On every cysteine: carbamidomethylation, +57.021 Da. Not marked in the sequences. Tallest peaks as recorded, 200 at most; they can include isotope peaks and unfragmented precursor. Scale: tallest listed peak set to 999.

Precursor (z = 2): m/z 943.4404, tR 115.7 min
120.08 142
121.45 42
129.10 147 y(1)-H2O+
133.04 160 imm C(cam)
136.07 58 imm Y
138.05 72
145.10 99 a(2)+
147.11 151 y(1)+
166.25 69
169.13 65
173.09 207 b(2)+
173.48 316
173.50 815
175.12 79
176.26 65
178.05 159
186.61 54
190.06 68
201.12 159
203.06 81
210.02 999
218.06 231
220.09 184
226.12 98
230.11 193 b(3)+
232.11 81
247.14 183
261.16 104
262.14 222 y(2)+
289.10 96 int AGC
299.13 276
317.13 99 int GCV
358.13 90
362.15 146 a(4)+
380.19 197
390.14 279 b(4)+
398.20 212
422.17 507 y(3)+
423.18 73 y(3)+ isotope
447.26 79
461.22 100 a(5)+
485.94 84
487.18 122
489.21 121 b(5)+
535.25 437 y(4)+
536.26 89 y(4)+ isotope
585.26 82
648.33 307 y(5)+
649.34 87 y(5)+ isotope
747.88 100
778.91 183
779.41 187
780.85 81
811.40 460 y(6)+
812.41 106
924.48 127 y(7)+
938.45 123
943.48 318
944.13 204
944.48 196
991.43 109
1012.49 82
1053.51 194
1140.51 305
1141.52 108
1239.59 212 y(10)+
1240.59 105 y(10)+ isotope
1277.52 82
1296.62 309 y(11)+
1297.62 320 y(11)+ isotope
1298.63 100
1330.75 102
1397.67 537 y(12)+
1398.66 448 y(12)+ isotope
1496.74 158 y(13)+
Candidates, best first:
1. TAGCVTGGEEIYLLCDK, 0.99
Mods: only the fixed ones
Formula: C79H128N20O29S2
Mass error: +3.4 ppm
Intensity explained: 45%
Source protein: Nuclear factor NF-kappa-B p105 subunit (Nfkb1, P25799)
Location: 256-272
Protein's organism: Mus musculus
Stretches of unproven order: T1-A2, G8-E10

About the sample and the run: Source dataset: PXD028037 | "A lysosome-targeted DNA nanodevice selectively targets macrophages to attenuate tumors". Sample source (organism): Mus musculus. Protease for the digest: trypsin. How were the spectra acquired? On Orbitrap Fusion Lumos, using HCD.